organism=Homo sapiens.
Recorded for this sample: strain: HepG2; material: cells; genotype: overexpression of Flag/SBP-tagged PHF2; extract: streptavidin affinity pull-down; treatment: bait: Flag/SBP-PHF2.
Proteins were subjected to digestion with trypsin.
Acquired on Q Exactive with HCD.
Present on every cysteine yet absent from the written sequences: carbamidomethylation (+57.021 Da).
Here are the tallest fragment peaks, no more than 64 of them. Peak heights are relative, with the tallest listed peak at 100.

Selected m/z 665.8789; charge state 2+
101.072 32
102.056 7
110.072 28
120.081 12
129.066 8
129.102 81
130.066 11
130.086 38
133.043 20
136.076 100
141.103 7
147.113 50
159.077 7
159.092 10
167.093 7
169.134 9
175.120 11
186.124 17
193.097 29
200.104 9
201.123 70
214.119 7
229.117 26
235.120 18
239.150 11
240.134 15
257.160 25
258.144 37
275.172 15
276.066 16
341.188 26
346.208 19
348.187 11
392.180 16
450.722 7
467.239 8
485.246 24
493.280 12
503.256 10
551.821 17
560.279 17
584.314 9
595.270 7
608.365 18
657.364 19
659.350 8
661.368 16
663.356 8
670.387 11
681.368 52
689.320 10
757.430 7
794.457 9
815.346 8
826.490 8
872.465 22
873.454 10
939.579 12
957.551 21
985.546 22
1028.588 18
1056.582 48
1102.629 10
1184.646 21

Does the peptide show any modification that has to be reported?
None.

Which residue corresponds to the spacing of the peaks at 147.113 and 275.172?
Taking the difference yields 128.059, in agreement with glutamine (Q), residue mass 128.059.

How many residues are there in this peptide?
The peptide has 11 residues.

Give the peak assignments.
ion	m/z
y1	147.113
y2	275.172
y3	346.208
y6	670.387
y7	826.490
y8	939.579
y9	1102.629
y9^2	551.821
y10^2	608.365
b2	229.117
b3	392.180
b5	661.368
b7	872.465
b8	985.546
b8^2	493.280
b9	1056.582
b10	1184.646
y1-18	129.102
y1-17	130.086
y2-18	257.160
y2-17	258.144
b10-17^2	584.314
a2	201.123
a8	957.551
a9	1028.588
precursor-17^2	657.364
int(AQ)	200.104
immonium Q	101.072
immonium Y	136.076

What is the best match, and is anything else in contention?
1) DLYIRPNIAQK	near certain

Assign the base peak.
It is immonium Y at m/z 136.076: the immonium ion of tyrosine.

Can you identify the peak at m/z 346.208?
The ion y3 gives the peak at m/z 346.208; it corresponds to the last 3 residues (AQK), charge 1+.

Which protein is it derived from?
FACT complex subunit SPT16 (SUPT16H, Q9Y5B9), residues 664 to 674.

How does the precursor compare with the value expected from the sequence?
+2.1 ppm, based on a calculated m/z of 665.8775.